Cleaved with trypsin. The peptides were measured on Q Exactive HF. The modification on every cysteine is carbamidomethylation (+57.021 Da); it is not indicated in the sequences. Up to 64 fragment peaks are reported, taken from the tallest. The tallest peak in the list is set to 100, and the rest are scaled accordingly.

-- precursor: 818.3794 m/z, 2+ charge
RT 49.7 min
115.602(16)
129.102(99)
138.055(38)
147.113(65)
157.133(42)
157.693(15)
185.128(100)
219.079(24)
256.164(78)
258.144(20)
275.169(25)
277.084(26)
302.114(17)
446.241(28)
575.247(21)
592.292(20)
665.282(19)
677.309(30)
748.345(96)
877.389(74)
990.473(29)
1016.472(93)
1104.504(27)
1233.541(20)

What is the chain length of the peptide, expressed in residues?
The peptide is 15 residues long.

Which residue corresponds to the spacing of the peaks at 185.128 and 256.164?
A residue mass of 71.037, that of alanine (A), matches the observed gap of 71.036.

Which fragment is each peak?
m/z 129.102: y1-H2O
m/z 147.113: y1
m/z 157.133: a2
m/z 185.128: b2
m/z 219.079: internal-AM(+15.99)
m/z 256.164: b3
m/z 258.144: y2-NH3
m/z 275.169: y2
m/z 277.084: internal-M(+15.99)E
m/z 677.309: y6
m/z 748.345: y7
m/z 877.389: y8
m/z 990.473: y9
m/z 1104.504: y10

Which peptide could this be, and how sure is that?
ALAM(+15.99)ENLEASADEQK (99%)

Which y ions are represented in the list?
y1, y2, y6, y7, y8, y9 and y10.

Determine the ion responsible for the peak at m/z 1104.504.
The ion at m/z 1104.504 is y10, corresponding to the last 10 residues (NLEASADEQK), charge 1+.

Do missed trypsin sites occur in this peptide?
None present.